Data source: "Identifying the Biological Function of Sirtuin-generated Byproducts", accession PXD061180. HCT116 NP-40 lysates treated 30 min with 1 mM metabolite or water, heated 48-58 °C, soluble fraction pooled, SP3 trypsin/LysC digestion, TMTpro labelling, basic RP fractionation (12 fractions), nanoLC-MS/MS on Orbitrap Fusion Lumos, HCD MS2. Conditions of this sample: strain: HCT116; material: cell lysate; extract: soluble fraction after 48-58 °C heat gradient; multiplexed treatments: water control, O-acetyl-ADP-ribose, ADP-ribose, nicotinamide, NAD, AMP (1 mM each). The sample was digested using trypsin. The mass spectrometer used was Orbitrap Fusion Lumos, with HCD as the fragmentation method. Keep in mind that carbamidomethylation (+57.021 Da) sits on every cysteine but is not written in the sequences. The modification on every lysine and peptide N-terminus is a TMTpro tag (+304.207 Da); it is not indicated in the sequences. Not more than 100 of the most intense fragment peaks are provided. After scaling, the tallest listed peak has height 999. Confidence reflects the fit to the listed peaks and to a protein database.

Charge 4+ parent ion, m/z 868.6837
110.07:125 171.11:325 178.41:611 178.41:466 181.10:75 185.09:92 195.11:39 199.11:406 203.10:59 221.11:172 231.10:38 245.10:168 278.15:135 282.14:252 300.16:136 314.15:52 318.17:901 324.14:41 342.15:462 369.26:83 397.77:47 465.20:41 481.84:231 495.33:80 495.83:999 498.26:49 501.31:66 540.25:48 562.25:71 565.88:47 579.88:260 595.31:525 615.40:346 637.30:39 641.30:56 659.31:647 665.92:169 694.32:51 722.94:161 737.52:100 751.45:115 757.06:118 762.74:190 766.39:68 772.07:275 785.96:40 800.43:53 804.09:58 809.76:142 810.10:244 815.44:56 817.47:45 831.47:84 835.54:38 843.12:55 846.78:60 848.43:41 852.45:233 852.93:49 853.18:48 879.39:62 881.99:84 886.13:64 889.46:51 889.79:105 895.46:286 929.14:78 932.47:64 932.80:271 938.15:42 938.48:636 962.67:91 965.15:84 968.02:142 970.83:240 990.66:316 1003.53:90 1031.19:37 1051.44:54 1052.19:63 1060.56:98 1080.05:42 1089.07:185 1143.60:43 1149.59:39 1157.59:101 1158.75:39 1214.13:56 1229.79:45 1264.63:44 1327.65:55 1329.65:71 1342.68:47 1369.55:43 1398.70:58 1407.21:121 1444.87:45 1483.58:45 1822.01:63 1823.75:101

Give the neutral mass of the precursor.
In daltons, 3470.706, from (m/z − 1.00728) × 4.

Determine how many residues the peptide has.
28 residues.

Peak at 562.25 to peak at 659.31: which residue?
Delta = 97.06; match: proline (P) (residue mass 97.05).

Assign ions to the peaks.
Imm-H = 110.07 | int PT-CO = 171.11 | int PT-H2O = 181.10 | int PP = 195.11 | int PT = 199.11 | y_2-H2O+ = 203.10 | y_2+ = 221.11 | int PM(ox) = 245.10 | y_3-H2O+ = 300.16 | y_3+ = 318.17 | int PPM(ox) = 342.15 | b_1++ = 369.26 | b_2++ = 397.77 | y_4+ = 465.20 | b_4++ = 495.83 | y_5-CH4SO+ = 498.26 | int PPM(ox)PT = 540.25 | y_5+ = 562.25 | b_6++ = 579.88 | y_6-CH4SO+ = 595.31 | b_7++ = 615.40 | y_6-H2O+ = 641.30 | y_6+ = 659.31 | b_8++ = 665.92 | b_9++ = 722.94 | b_1+ = 737.52 | b_10++ = 751.45 | b_18+++ = 772.07 | b_19+++ = 809.76 | b_19+++ isotope = 810.10 | b_11++ = 831.47 | b_20+++ = 852.45 | b_12++ = 881.99 | b_21+++ = 895.46 | b_22+++ = 938.48 | a_4+ = 962.67 | b_14++ = 968.02 | b_23+++ = 970.83 | b_4+ = 990.66 | b_15++ = 1003.53 | b_25+++ = 1052.19 | b_16++ = 1060.56 | b_17++ = 1089.07 | b_18++ = 1157.59 | b_6+ = 1158.75 | b_19++ = 1214.13 | b_7+ = 1229.79 | b_21++ = 1342.68 | b_22-NH3++ = 1398.70 | b_22++ = 1407.21 | b_9+ = 1444.87

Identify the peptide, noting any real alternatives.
{"KGPVPAATNGCTGDANGHLQEEPPM(ox)PTT": "99%"}

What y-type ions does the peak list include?
y2, y3, y4, y5 and y6.

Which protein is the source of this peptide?
Inositol-3-phosphate synthase 1 (ISYNA1, Q9NPH2), residues 531 to 558.

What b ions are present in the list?
b1, b2, b4, b6, b7, b8, b9, b10, b11, b12, b14, b15, b16, b17, b18, b19, b20, b21, b22, b23 and b25.